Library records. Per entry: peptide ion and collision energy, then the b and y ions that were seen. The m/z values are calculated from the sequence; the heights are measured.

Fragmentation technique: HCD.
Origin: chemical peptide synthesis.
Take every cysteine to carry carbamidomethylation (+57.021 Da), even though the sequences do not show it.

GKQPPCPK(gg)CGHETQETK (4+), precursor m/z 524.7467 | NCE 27
Masse 1089.463, Int. 2 <y(9)>
Masse 843.372, Int. 7 <y(13)++>
Masse 794.846, Int. 5 <y(12)++>
Masse 735.352, Int. 3 <y(6)>
Masse 714.830, Int. 100 <y(11)++>
Masse 668.318, Int. 5 <b(6)>
Masse 666.304, Int. 5 <y(10)++>
Masse 637.621, Int. 1 <y(15)+++>
Masse 616.942, Int. 3 <b(15)+++>
Masse 606.309, Int. 4 <y(5)>
Masse 594.935, Int. 65 <y(14)+++>
Masse 562.584, Int. 10 <y(13)+++>
Masse 545.235, Int. 7 <y(9)++>
Masse 530.233, Int. 1 <y(12)+++>
Masse 508.288, Int. 5 <b(5)>
Masse 504.258, Int. 2 <b(8)++>
Masse 476.889, Int. 19 <y(11)+++>
Masse 465.220, Int. 1 <y(8)++>
Masse 411.235, Int. 5 <b(4)>
Masse 334.663, Int. 7 <b(6)++>
Masse 314.182, Int. 11 <b(3)>
Masse 254.648, Int. 3 <b(5)++>
Masse 248.160, Int. 10 <y(2)>
Masse 186.124, Int. 14 <b(2)>
Masse 147.113, Int. 2 <y(1)>

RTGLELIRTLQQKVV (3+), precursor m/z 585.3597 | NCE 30
Masse 818.996, Int. 3 <b(14)++>
Masse 769.462, Int. 79 <b(13)++>
Masse 705.415, Int. 100 <b(12)++>
Masse 670.388, Int. 5 <b(6)>
Masse 641.385, Int. 79 <b(11)++>
Masse 577.356, Int. 31 <b(10)++>
Masse 557.304, Int. 13 <b(5)>
Masse 520.814, Int. 5 <b(9)++>
Masse 470.290, Int. 10 <b(8)++>
Masse 428.262, Int. 3 <b(4)>
Masse 345.250, Int. 5 <y(3)>
Masse 217.155, Int. 23 <y(2)>

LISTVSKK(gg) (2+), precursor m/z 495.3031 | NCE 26
Masse 876.515, Int. 6 <y(7)>
Masse 763.431, Int. 100 <y(6)>
Masse 676.399, Int. 11 <y(5)>
Masse 575.351, Int. 13 <y(4)>
Masse 476.283, Int. 18 <y(3)>
Masse 438.761, Int. 2 <y(7)++>
Masse 389.251, Int. 5 <y(2)>
Masse 382.219, Int. 4 <y(6)++>
Masse 314.207, Int. 4 <b(3)>
Masse 261.156, Int. 5 <y(1)>
Masse 227.175, Int. 26 <b(2)>

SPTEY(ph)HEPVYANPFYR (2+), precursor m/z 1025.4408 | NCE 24
Masse 1875.763, Int. 4 <b(15)>
Masse 1468.578, Int. 15 <b(12)>
Masse 1392.670, Int. 13 <y(11)>
Masse 1354.535, Int. 4 <b(11)>
Masse 1283.498, Int. 5 <b(10)>
Masse 1255.611, Int. 23 <y(10)>
Masse 1126.568, Int. 100 <y(9)>
Masse 1120.435, Int. 17 <b(9)>
Masse 981.925, Int. 10 <y(15)++>
Masse 933.398, Int. 46 <y(14)++>
Masse 930.447, Int. 20 <y(7)>
Masse 924.313, Int. 81 <b(7)>
Masse 882.875, Int. 11 <y(13)++>
Masse 818.353, Int. 17 <y(12)++>
Masse 795.271, Int. 20 <b(6)>
Masse 767.383, Int. 13 <y(6)>
Masse 696.346, Int. 14 <y(5)>
Masse 658.212, Int. 17 <b(5)>
Masse 582.303, Int. 33 <y(4)>
Masse 338.182, Int. 4 <y(2)>
Masse 175.119, Int. 18 <y(1)>

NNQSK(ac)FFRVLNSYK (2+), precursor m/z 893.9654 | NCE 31
Masse 1430.779, Int. 100 <y(11)>
Masse 1390.723, Int. 50 <b(11)>
Masse 1343.747, Int. 45 <y(10)>
Masse 1276.680, Int. 59 <b(10)>
Masse 1173.641, Int. 67 <y(9)>
Masse 1064.527, Int. 17 <b(8)>
Masse 1026.573, Int. 26 <y(8)>
Masse 879.505, Int. 49 <y(7)>
Masse 836.944, Int. 26 <y(13)++>
Masse 779.922, Int. 47 <y(12)++>
Masse 638.844, Int. 14 <b(10)++>
Masse 624.335, Int. 18 <y(5)>
Masse 532.767, Int. 19 <b(8)++>
Masse 511.251, Int. 80 <y(4)>
Masse 444.184, Int. 15 <b(4)>
Masse 397.208, Int. 66 <y(3)>
Masse 357.152, Int. 15 <b(3)>
Masse 310.176, Int. 60 <y(2)>
Masse 229.093, Int. 47 <b(2)>
Masse 147.113, Int. 83 <y(1)>

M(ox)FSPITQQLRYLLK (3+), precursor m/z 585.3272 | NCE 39
Masse 1372.831, Int. 3 <y(11)>
Masse 1275.778, Int. 20 <y(10)>
Masse 1162.694, Int. 100 <y(9)>
Masse 1061.647, Int. 39 <y(8)>
Masse 933.588, Int. 43 <y(7)>
Masse 805.529, Int. 27 <y(6)>
Masse 730.435, Int. 19 <y(12)++>
Masse 692.445, Int. 19 <y(5)>
Masse 686.919, Int. 32 <y(11)++>
Masse 638.393, Int. 14 <y(10)++>
Masse 581.851, Int. 33 <y(9)++>
Masse 536.344, Int. 10 <y(4)>
Masse 531.327, Int. 7 <y(8)++>
Masse 382.143, Int. 26 <b(3)>
Masse 373.281, Int. 13 <y(3)>
Masse 295.111, Int. 78 <b(2)>
Masse 260.197, Int. 43 <y(2)>
Masse 187.144, Int. 2 <y(3)++>
Masse 147.113, Int. 79 <y(1)>

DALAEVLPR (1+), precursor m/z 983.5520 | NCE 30
Masse 868.525, Int. 100 <y(8)>
Masse 797.488, Int. 3 <y(7)>
Masse 712.388, Int. 9 <b(7)>
Masse 684.404, Int. 5 <y(6)>
Masse 599.304, Int. 41 <b(6)>
Masse 500.235, Int. 44 <b(5)>
Masse 484.324, Int. 39 <y(4)>
Masse 385.256, Int. 9 <y(3)>
Masse 371.193, Int. 15 <b(4)>
Masse 300.155, Int. 19 <b(3)>
Masse 272.172, Int. 28 <y(2)>
Masse 187.071, Int. 2 <b(2)>
Masse 175.119, Int. 6 <y(1)>